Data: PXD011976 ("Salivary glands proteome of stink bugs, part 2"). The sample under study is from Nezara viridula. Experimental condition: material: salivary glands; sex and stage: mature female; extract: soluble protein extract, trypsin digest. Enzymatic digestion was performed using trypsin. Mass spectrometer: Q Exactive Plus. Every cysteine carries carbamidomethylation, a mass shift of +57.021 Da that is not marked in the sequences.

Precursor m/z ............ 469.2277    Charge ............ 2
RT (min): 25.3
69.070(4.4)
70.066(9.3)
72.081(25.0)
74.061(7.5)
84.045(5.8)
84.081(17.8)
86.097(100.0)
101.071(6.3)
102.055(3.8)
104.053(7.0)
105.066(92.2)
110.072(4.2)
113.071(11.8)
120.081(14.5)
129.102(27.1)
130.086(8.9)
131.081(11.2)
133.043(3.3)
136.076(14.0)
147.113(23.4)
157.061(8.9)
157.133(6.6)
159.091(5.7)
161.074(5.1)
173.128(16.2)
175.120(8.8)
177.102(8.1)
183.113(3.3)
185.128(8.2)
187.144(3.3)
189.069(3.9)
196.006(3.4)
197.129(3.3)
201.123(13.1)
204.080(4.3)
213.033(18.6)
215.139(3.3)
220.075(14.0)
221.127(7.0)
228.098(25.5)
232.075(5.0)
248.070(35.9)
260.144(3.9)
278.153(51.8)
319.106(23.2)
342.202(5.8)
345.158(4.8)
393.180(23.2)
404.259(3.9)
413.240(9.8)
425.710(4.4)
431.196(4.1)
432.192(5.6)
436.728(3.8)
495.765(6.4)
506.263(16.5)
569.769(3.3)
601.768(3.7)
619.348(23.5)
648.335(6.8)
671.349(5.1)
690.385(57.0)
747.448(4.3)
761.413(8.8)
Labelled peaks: 147.113 y1 +K, 278.153 y2 +M, 393.180 y3 +D, 506.263 y4 +I, 619.348 y5 +L, 690.385 y6 +A, 425.710 y7++ +C, 248.070 b2 +SC, 319.106 b3 +A, 432.192 b4 +L, 129.102 y1-H2O, 130.086 y1-NH3, 260.144 y2-H2O, 220.075 a2, 157.133 internal AL-CO, 185.128 internal AL, 204.080 internal CA-CO, 232.075 internal CA, 342.202 internal LID, 345.158 internal CAL, 413.240 internal ALID, 84.081 imm K-NH3, 86.097 imm L/I, 104.053 imm M, 133.043 imm C(cam)
Rank 1: SCALIDMK (99%)
Cleavages seen: 7 of 7
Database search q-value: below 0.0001
Protein match: PurE domain-containing protein (NEZAVI_LOCUS10865, A0A9P0HHB8)
Residues: 184-191
Order taken from the database: none